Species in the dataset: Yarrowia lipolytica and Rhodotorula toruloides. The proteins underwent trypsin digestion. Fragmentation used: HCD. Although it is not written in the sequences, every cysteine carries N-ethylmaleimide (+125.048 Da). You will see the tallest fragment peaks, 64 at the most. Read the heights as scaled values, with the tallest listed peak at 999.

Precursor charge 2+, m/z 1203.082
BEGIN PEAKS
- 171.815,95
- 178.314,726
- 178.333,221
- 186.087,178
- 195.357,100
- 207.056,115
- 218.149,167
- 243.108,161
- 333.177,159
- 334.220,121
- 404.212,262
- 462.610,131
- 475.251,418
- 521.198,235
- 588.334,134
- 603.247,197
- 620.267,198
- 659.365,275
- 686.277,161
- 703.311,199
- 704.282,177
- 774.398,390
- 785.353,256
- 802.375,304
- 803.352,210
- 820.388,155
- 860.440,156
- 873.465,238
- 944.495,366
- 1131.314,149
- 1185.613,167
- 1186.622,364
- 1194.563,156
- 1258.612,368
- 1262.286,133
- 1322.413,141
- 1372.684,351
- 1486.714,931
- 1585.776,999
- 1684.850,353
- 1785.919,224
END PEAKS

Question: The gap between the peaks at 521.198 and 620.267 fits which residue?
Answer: The distance between the peaks is 99.069, which fits the residue mass of valine (V), 99.068.

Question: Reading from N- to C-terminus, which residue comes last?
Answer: It is lysine (K).

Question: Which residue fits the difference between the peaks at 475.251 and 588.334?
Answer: gap=113.083; residue=leucine or isoleucine (L/I); residue mass=113.084

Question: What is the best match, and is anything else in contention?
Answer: NAGYDVTVVNNGQEAVDALAADAK
Match confidence: near certain
Could also be: none

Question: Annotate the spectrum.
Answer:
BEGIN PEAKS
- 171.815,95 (?)
- 178.314,726 (?)
- 178.333,221 (?)
- 186.087,178 (b2)
- 195.357,100 (?)
- 207.056,115 (?)
- 218.149,167 (y2)
- 243.108,161 (b3)
- 333.177,159 (y3)
- 334.220,121 (?)
- 404.212,262 (y4)
- 462.610,131 (?)
- 475.251,418 (y5)
- 521.198,235 (b5)
- 588.334,134 (y6)
- 603.247,197 (b6-NH3)
- 620.267,198 (b6)
- 659.365,275 (y7)
- 686.277,161 (?)
- 703.311,199 (b7-H2O)
- 704.282,177 (b7-NH3)
- 774.398,390 (y8)
- 785.353,256 (?)
- 802.375,304 (b8-H2O)
- 803.352,210 (b8-NH3)
- 820.388,155 (b8)
- 860.440,156 (?)
- 873.465,238 (y9)
- 944.495,366 (y10)
- 1131.314,149 (?)
- 1185.613,167 (?)
- 1186.622,364 (?)
- 1194.563,156 (prec-NH3²⁺)
- 1258.612,368 (y13)
- 1262.286,133 (?)
- 1322.413,141 (?)
- 1372.684,351 (y14)
- 1486.714,931 (y15)
- 1585.776,999 (y16)
- 1684.850,353 (y17)
- 1785.919,224 (?)
END PEAKS

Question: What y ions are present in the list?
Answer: y2, y3, y4, y5, y6, y7, y8, y9, y10, y13, y14, y15, y16 and y17.

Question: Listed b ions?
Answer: b2, b3, b5, b6 and b8.

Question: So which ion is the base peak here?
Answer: The ion y16 gives the peak at m/z 1585.776; it corresponds to the last 16 residues (VNNGQEAVDALAADAK), charge 1+.